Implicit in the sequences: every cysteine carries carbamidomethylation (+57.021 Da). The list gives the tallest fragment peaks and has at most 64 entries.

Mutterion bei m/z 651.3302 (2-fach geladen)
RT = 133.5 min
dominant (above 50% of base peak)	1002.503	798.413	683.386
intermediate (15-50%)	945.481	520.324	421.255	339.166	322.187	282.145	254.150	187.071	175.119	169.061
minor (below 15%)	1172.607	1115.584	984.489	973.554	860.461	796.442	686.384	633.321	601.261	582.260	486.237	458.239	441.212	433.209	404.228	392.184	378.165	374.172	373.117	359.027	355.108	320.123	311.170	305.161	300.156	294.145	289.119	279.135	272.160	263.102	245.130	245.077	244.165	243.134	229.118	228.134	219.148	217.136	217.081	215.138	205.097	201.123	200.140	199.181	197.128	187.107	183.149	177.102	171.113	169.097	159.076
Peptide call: EGLGFDYVVFR [99%]
Modifications: none | Formula: C62H88N14O17 | Calculated mass: 1300.6452 Da | Matched intensity: 81% | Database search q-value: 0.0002 | Protein: Aspartate carbamoyltransferase catalytic subunit (pyrB, O66726) | Peptide ends: one end was not made by the enzyme | Residues whose order the peaks leave open: none
Fragment annotation:
159.076	a2
169.061	b2-18
171.113	int. GL
175.119	y1
177.102	int. GF-28
187.071	b2
205.097	int. GF
228.134	int. GLG
263.102	int. FD
272.160	a3
282.145	b3-18
300.156	b3
305.161	y2-17
320.123	int. GFD
322.187	y2
339.166	b4-18
378.165	int. DYV
404.228	y3-17
421.255	y3
433.209	int. LGFD
486.237	b5-18
520.324	y4
601.261	b6-18
683.386	y5
798.413	y6
945.481	y7
984.489	y8-18
1002.503	y8
1115.584	y9
1172.607	y10

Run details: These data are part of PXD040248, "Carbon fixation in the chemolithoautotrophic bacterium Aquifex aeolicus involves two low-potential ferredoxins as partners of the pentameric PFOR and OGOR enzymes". organism=Aquifex aeolicus. Conditions of this sample: strain: VF5; material: cells; medium: SME mineral medium with thiosulfate under H2/CO2; time: late exponential phase; extract: total protein extract (5% SDS), S-Trap digestion. Peptides were produced with trypsin as the protease. Instrument and fragmentation method: Q Exactive, HCD.